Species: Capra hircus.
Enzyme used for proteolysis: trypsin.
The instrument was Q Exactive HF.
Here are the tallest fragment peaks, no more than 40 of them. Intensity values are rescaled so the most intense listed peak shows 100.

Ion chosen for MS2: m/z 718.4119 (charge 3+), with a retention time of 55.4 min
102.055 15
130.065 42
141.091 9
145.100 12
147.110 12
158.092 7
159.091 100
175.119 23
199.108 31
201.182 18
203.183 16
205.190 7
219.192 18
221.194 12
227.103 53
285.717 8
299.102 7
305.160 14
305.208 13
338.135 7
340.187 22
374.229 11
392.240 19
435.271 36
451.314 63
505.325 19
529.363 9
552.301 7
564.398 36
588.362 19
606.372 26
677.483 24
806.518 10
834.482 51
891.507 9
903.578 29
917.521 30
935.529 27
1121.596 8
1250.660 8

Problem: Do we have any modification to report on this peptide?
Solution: Yes, namely an iTRAQ 8-plex tag on the N-terminus and an iTRAQ 8-plex tag on K13.

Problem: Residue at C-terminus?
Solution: The residue is lysine (K).

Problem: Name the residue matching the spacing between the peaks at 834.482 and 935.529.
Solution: Observed 101.047, residue mass 101.048, matched to threonine (T).

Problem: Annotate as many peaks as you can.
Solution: imm. E (102.06); imm. W (159.09); int. EP-CO (199.11); int. EP (227.10); whole tag (305.21); int. PEL (340.19); b1 (392.24); y1 (451.31); b2 (505.33); y2 (564.40); b3-H2O (588.36); b3 (606.37); y3 (677.48); y4 (806.52); b5 (834.48); y5 (903.58); b6-H2O (917.52); b6 (935.53); b7 (1121.60); b8 (1250.66)

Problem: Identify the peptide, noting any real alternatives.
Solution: (+304.21)-SLTLDTWEPELLK(+304.21)
Confidence: 0.99

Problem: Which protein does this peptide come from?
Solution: Arf-GAP with coiled-coil, ANK repeat and PH domain-containing protein (ACAP2, A0A452FRK0), residues 464 to 476; number of other genes with the same peptide: 1.

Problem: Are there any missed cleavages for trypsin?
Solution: No site was missed.